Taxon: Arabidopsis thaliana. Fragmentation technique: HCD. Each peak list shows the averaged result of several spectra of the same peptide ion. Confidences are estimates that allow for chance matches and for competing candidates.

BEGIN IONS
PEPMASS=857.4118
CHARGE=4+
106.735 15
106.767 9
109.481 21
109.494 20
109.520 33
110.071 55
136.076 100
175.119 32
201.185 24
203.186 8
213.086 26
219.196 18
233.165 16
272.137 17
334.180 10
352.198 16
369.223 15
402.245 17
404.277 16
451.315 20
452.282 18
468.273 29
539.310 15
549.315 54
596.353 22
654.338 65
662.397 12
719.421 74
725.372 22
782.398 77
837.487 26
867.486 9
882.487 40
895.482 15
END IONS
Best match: [iTRAQ8plex]-YADAGLSTFDMADHYGPAEDLYGIFINR, very likely, 90%
Modifications: an iTRAQ 8-plex tag on the N-terminus
Chemical formula: C148[13C]7H224N37[15N]O48S
Cleavages seen: 12 of 27
Assignments: 175.12 (y1); 402.25 (y3); 549.32 (y4); 662.40 (y5); 719.42 (y6); 882.49 (y7); 468.27 (b1); 539.31 (b2); 654.34 (b3); 725.37 (b4); 782.40 (b5); 895.48 (b6); 272.14 (y2-17); 867.49 (a6); 334.18 (int LYG); 110.07 (imm(H)); 136.08 (imm(Y))